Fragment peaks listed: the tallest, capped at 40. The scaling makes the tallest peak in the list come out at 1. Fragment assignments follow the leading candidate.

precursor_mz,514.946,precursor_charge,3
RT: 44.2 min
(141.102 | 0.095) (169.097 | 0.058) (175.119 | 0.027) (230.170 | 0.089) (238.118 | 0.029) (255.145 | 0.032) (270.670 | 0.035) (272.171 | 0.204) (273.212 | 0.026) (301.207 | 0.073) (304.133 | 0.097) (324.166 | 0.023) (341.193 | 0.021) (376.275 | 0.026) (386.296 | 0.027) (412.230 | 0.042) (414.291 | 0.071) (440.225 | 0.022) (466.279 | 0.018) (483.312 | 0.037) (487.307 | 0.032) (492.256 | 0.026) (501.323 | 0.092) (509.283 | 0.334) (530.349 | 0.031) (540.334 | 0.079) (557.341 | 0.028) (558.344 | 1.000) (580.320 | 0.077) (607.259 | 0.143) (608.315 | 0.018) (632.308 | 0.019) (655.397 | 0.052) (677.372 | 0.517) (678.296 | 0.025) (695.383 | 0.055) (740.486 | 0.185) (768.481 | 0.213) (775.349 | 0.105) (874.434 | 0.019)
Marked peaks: y1 (175.119) | y2 (272.171) | y5 (607.259) | y5^2+ (304.133) | y6 (678.296) | y7 (775.349) | b1 (301.207) | b2 (414.291) | b3 (501.323) | b4 (558.344) | b5 (655.397) | b6 (768.481) | y2-NH3 (255.145) | y3-H3PO4 (341.193) | y4-H3PO4 (412.230) | y5-H3PO4 (509.283) | y6-H3PO4 (580.320) | y7-H3PO4 (677.372) | b3-H2O (483.312) | b4-H2O (540.334) | a1 (273.212) | a2 (386.296) | a4 (530.349) | a6 (740.486) | internal PA-CO (141.102) | internal PA (169.097) | whole tag (230.170)
Likeliest peptide: [+229.1629]-AISGPLPAPAS[+79.9663]PR
How sure: near certain, 99%
Other candidates: none close
Formula: C63[13C]4H113N17[15N]O21P; Calculated monoisotopic mass: 1541.8170 Da; Matched intensity: 91%; Protein's organism: Mus musculus

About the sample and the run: The sample under study is from Mus musculus. The study asks how the natural compound Corylin delays aging in mice, using proteome, phosphoproteome and lysine acetylome profiling of quadriceps, kidney and liver from male and female mice. Young, aged, and aged Corylin-treated mice are compared, with samples multiplexed by TMT 10-plex labeling alongside a pooled reference channel. These runs are the phosphoproteome part. Recorded for this sample: strain: C57BL/6J; material: quadriceps muscle; extract: TiO2 phosphopeptide enrichment (acetyl-lysine flow-through); sex: male; mixed groups: young, aged, aged + Corylin, pooled reference. Digest: trypsin. The instrument was Orbitrap Fusion Lumos.